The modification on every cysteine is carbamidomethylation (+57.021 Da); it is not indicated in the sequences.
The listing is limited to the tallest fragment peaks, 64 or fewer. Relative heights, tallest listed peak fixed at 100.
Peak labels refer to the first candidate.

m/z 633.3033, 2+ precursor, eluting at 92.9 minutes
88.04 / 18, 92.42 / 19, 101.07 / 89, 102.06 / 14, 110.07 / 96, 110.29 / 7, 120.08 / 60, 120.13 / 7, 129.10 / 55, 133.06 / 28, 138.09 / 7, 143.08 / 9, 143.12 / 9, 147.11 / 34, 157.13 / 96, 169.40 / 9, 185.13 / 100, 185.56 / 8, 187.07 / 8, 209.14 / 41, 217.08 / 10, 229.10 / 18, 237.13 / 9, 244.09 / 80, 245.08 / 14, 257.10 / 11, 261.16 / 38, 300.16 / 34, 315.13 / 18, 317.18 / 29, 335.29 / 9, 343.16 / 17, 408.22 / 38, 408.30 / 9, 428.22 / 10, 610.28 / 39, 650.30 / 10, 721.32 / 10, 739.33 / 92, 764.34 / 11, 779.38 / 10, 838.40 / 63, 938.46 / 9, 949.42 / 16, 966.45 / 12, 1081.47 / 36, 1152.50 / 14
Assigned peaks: {"147.11": "y1", "261.16": "y2", "408.22": "y3", "610.28": "y5", "739.33": "y6", "838.40": "y7", "966.45": "y8", "1081.47": "y9", "185.13": "b2", "300.16": "b3", "428.22": "b4", "129.10": "y1-H2O", "721.32": "y6-H2O", "949.42": "y8-NH3", "157.13": "a2", "187.07": "int(AN[Deamidated])", "217.08": "int(ES)", "244.09": "int(N[Deamidated]Q)", "315.13": "int(AN[Deamidated]Q)", "343.16": "int(N[Deamidated]QV)", "88.04": "immonium D", "101.07": "immonium Q", "102.06": "immonium E", "120.08": "immonium F"}
First choice: LAN[Deamidated]QVESDFNK (confident, 99%)
Formula: C54H84N14O21 | Theoretical neutral mass: 1264.5935 Da | Precursor error: -1.2 ppm | Matched intensity: 72% | Bond coverage: 8 of 10 | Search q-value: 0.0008 | Observed mass: 1264.592 Da

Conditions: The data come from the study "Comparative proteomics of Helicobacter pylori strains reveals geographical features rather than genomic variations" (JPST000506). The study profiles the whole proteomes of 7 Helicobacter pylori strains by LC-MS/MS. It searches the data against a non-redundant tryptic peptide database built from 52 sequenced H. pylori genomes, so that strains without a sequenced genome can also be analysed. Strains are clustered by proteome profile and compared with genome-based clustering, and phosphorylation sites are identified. Sample conditions: organism: Helicobacter pylori. The protein sample was treated with trypsin for digestion.